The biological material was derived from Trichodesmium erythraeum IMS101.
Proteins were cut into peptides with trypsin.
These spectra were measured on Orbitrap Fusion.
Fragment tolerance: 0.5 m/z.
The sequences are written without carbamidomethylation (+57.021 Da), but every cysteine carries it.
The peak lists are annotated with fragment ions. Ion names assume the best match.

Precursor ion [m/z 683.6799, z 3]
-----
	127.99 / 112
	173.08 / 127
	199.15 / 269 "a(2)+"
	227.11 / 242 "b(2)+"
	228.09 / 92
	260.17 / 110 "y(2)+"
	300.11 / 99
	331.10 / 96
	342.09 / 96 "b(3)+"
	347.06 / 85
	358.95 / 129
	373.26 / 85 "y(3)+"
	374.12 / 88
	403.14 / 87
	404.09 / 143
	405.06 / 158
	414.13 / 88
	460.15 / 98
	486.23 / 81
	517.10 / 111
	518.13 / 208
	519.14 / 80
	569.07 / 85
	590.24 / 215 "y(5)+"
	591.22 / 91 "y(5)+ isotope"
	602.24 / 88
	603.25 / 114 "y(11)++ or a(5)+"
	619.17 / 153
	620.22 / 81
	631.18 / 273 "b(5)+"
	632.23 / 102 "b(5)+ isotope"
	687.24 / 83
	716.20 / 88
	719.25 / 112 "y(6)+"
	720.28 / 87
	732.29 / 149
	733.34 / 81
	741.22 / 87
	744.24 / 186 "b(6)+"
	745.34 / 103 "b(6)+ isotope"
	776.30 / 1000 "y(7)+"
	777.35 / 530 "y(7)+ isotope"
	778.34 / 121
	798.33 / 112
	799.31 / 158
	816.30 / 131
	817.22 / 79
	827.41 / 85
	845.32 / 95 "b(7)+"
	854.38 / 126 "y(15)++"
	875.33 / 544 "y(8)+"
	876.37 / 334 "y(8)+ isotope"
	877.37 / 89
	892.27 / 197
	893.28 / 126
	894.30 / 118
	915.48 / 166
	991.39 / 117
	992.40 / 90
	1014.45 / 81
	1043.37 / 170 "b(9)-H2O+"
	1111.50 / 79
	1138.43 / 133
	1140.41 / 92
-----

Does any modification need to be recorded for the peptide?
No, nothing to report.

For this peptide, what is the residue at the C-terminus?
Lysine [K].

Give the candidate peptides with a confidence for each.
1. LLDCEITESIVGEGCILK - secure

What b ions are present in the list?
b2, b3, b5, b6 and b7.